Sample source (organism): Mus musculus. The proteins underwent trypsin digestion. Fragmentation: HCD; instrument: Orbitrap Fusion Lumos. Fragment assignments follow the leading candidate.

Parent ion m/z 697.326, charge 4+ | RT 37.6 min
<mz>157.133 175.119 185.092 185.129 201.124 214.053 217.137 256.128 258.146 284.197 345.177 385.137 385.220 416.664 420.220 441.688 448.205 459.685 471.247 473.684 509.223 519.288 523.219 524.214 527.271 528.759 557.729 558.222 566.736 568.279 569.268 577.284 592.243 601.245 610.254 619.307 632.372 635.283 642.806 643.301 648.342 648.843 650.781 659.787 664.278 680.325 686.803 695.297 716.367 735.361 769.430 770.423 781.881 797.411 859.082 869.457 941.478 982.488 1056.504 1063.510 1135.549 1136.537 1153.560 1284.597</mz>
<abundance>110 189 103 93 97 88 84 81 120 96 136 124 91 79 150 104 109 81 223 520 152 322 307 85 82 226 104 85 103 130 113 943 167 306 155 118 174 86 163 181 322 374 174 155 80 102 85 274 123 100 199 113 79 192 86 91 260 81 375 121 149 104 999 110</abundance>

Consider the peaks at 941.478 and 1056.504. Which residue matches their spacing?
Peak-to-peak difference 115.026; matches asparagine (N) with deamidation, residue mass 115.027.

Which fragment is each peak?
  1153.560 y11
  577.284 y11++
  473.684 b8++
  1056.504 y10
  519.288 y5
  523.219 b9++
  601.245 b11-H2O++
  695.297 b13++
  941.478 y9
  528.759 y10++
  471.247 y9++
  769.430 y7
  175.119 y1
  650.781 b12-H2O++
  632.372 y6
  642.806 y12++
  610.254 b11++
  659.787 b12++
  420.220 y4
  1135.549 y11-H2O
  345.177 internal SSVA
  568.279 y11-H2O++
  385.137 internal PN(+0.98)GD
  258.146 internal SVA
  1284.597 y12
  157.133 internal AI-CO
  1136.537 y11-NH3
  557.729 b10-H2O++
  566.736 b10++
  185.092 b2-CH4SO
  284.197 internal VAI
  185.129 internal AI
  385.220 y7++
  635.283 internal PN(+0.98)GDHI
  558.222 b10-NH3++
  416.664 b7++

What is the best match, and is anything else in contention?
1. TM(+15.99)HGHDHNVSSVAIMPN(+0.98)GDHIVSASR (98%)

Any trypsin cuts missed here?
It has none.

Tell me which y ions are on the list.
y1, y4, y5, y6, y7, y9, y10, y11 and y12.